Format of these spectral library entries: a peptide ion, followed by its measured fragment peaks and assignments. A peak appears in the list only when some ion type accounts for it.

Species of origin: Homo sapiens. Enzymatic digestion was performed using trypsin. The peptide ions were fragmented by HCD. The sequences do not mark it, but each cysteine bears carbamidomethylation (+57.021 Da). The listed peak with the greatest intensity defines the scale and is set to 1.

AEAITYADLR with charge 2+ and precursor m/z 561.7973
```text
[136.0765,0.044] [imm(Y)]
[157.1343,0.181] [internal AI-CO]
[158.0930,0.028] [y1-NH3]
[173.0930,0.409] [a2]
[175.1196,0.207] [y1]
[183.0768,0.029] [b2-H2O]
[185.1298,0.037] [internal AI]
[201.0878,1.000] [b2]
[215.1399,0.027] [internal IT]
[254.1136,0.033] [b3-H2O]
[268.1661,0.026] [internal AIT-H2O]
[271.1792,0.034] [y2-NH3]
[272.1255,0.709] [b3]
[286.1780,0.022] [internal AIT]
[288.2043,0.950] [y2]
[350.1359,0.023] [internal YAD]
[403.2335,0.043] [y3]
[474.2689,0.099] [y4]
[637.3356,0.291] [y5]
[738.3816,0.852] [y6]
[851.4645,0.184] [y7]
[922.5052,0.323] [y8]
```
Confidence: high